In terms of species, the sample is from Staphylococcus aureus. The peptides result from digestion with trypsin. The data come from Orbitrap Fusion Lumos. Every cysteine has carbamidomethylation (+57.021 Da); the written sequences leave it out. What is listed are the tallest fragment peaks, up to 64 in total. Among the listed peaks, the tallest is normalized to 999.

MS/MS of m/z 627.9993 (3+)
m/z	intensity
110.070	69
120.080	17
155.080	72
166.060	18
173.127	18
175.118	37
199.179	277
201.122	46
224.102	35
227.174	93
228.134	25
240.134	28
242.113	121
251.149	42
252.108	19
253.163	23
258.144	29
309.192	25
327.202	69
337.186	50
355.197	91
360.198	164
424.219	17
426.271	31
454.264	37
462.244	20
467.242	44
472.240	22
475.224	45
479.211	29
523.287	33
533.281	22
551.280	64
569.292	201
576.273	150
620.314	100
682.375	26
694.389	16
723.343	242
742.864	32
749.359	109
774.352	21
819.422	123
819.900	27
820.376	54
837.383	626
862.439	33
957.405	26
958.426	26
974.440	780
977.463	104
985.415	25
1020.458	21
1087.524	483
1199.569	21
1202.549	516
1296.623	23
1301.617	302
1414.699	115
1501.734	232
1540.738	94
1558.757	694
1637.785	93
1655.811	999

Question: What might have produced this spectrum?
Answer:
  LLPGSLVDIHNFTDANR (0.99)

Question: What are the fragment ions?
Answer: {"110.070": "H immonium", "120.080": "F immonium", "155.080": "PG internal", "173.127": "SL-CO internal", "175.118": "y1", "199.179": "a2", "201.122": "SL internal", "224.102": "PGS-H2O internal", "227.174": "b2", "240.134": "GSL-H2O internal", "242.113": "PGS internal", "251.149": "IH internal", "252.108": "HN internal", "258.144": "GSL internal", "355.197": "LPGS internal", "360.198": "y3", "454.264": "PGSLV internal", "475.224": "y4", "479.211": "y8-NH3²⁺", "569.292": "PGSLVD internal", "576.273": "y5", "723.343": "y6", "742.864": "y13-NH3²⁺", "819.900": "y15-NH3²⁺", "837.383": "y7", "957.405": "y8-NH3", "974.440": "y8", "1087.524": "y9", "1202.549": "y10", "1301.617": "y11", "1414.699": "y12", "1501.734": "y13", "1540.738": "y14-H2O", "1558.757": "y14", "1637.785": "y15-H2O", "1655.811": "y15"}

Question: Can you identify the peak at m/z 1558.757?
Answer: Ion y14 is the peak at m/z 1558.757: the last 14 residues (GSLVDIHNFTDANR), charge 1+.

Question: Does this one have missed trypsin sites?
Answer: Missed sites: 0.

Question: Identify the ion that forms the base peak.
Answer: The ion at m/z 1655.811 is y15, corresponding to the last 15 residues (PGSLVDIHNFTDANR), charge 1+.

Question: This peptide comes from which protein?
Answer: DNA-directed RNA polymerase subunit beta' (rpoC, P60284), residues 1092 to 1108.